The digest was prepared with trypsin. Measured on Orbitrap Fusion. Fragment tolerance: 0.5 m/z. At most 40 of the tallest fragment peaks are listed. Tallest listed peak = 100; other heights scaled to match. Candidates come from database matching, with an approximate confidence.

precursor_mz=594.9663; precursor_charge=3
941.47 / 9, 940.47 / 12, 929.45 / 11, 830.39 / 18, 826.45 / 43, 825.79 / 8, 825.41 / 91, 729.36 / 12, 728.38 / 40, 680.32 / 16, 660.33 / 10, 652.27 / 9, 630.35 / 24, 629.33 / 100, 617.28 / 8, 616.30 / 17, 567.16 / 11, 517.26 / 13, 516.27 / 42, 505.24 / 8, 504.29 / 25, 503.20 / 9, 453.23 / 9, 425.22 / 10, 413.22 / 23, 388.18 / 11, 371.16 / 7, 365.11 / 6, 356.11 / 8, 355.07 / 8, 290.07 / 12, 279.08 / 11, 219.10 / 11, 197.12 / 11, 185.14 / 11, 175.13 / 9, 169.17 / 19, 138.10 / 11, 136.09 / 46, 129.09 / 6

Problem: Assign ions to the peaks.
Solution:
- imm. Y, 136.09
- y1, 175.13
- b2, 219.10
- b3, 290.07
- y3-NH3, 371.16
- y3, 388.18
- y7 2+ or b8-H2O 2+, 413.22
- b4, 453.23
- y4, 516.27
- y4 iso1, 517.26
- b6, 567.16
- y5, 629.33
- y5 iso1, 630.35
- a7, 652.27
- b7, 680.32
- y6, 728.38
- y6 iso1, 729.36
- y7, 825.41
- y8, 940.47
- y8 iso1, 941.47

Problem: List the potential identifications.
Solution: AM[+15.9949]AYGGLYDPVIQNVR
Conf.: very high

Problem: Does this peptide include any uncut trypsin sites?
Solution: Zero.